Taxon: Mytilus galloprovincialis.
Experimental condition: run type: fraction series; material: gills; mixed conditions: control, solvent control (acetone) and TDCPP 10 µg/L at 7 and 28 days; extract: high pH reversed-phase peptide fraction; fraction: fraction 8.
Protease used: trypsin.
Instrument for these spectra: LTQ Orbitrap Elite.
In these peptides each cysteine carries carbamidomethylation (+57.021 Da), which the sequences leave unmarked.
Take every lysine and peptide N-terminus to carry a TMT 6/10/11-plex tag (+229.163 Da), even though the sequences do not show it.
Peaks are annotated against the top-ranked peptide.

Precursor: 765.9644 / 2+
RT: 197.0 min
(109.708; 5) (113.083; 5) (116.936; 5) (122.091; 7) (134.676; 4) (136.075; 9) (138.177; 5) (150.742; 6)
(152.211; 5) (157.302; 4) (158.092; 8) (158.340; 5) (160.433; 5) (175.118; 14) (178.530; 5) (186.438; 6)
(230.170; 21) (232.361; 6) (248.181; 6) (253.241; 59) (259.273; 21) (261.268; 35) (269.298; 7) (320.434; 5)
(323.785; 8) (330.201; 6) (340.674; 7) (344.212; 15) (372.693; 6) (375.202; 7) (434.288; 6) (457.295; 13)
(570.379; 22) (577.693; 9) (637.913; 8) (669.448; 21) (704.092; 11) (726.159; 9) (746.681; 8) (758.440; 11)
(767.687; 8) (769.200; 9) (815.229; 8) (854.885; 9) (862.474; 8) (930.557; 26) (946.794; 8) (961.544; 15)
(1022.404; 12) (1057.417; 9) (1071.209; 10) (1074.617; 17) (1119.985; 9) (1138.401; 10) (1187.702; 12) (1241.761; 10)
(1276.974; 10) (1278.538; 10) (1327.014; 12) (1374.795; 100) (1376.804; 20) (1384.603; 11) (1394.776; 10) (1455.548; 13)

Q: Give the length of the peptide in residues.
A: Number of residues: 11.

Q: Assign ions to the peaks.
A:
930.557 → b6+
570.379 → b3+
230.170 → cleaved tag
669.448 → b4+
1074.617 → y9+
961.544 → y8+
344.212 → b1+
175.118 → y1+
457.295 → b2+
1187.702 → y10+
862.474 → y7+
158.092 → y1-NH3+
375.202 → internal FNI

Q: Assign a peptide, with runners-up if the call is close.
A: {"NLLVFNILAER": "99%"}